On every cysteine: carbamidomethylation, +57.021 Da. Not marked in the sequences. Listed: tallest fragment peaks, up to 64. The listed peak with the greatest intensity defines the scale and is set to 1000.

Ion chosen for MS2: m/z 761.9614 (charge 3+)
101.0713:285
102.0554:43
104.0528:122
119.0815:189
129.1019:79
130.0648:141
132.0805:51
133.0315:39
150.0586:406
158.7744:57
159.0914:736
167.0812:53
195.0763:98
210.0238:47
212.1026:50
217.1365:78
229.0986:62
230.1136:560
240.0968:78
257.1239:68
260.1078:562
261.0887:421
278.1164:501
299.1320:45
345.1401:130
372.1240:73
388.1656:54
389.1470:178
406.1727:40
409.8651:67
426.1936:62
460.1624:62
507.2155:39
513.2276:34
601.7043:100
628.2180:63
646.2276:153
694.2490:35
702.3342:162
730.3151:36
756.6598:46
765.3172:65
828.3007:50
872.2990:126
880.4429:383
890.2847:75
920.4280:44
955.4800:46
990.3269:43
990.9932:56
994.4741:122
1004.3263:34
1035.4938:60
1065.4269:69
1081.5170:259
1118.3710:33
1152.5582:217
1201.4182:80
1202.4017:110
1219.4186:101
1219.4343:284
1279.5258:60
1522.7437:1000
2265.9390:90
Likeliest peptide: TQDDGEDENNTWNGNSTQQM - almost certain, 99%
Molecular formula: C88H130N28O42S | Calculated monoisotopic mass: 2282.8618 Da | Precursor mass error: +0.2 ppm | Matched intensity: 50% | Backbone bonds with an ion: 13 of 19 | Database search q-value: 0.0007 | From protein: UBX domain-containing protein 4 (UBXN4, Q92575) | Stretches of unproven order: T1-Q2, G5-E6, D7-E8, W12-N13, G14-S16
Peak labels: 101.0713 (imm(Q)) | 102.0554 (imm(E)) | 104.0528 (imm(M)) | 150.0586 (y1) | 159.0914 (imm(W)) | 212.1026 (b2-H2O) | 230.1136 (b2) | 257.1239 (int(QQ)) | 261.0887 (y2-NH3) | 278.1164 (y2) | 345.1401 (b3) | 388.1656 (y3-H2O) | 389.1470 (y3-NH3) | 406.1727 (y3) | 460.1624 (b4) | 507.2155 (y4) | 628.2180 (b6-H2O) | 646.2276 (b6) | 765.3172 (y7) | 872.2990 (b8-H2O) | 890.2847 (b8) | 1004.3263 (b9) | 1065.4269 (y9) | 1118.3710 (b10) | 1201.4182 (b11-H2O) | 1202.4017 (b11-NH3) | 1219.4343 (b11)

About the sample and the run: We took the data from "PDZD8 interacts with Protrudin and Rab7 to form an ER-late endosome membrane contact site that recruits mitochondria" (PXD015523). Taxon: Homo sapiens. Sample details: strain: HCT116; material: cells; treatment: DSP crosslinking; extract: immunoprecipitation, on-bead tryptic digest. Protease: trypsin. Note that the instrument was Q Exactive Plus. Fragment m/z values are singly charged equivalents where a charge could be assigned, and as recorded otherwise.